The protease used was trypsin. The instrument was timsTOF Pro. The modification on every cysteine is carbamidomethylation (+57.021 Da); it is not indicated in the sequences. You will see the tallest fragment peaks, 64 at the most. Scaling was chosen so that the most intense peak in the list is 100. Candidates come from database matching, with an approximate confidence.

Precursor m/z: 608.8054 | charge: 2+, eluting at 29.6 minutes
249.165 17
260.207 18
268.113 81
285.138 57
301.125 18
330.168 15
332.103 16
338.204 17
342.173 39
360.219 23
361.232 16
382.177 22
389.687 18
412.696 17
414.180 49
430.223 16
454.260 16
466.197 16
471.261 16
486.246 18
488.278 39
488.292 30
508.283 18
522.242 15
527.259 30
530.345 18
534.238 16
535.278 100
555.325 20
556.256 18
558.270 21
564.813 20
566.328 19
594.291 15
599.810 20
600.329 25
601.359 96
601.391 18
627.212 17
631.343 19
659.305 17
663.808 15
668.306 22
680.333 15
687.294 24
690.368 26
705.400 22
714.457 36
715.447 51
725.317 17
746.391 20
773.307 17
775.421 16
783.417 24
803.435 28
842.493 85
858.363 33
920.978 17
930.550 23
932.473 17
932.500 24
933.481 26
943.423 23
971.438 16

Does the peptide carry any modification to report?
None to report.

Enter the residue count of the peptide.
10 amino acid residues.

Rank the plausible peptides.
* FHEICGNLVK - 99%

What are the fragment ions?
690.37 = y6, 803.44 = y7, 932.50 = y8, 535.28 = y9(2+), 285.14 = b2, 414.18 = b3, 527.26 = b4, 687.29 = b5, 858.36 = b7, 971.44 = b8, 659.31 = a5, 599.81 = precursor-H2O(2+), 332.10 = internal-CGN

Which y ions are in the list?
y6, y7, y8 and y9.

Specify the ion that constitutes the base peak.
It is y9(2+) at m/z 535.278: the last 9 residues (HEICGNLVK), charge 2+.

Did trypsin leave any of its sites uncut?
No, none.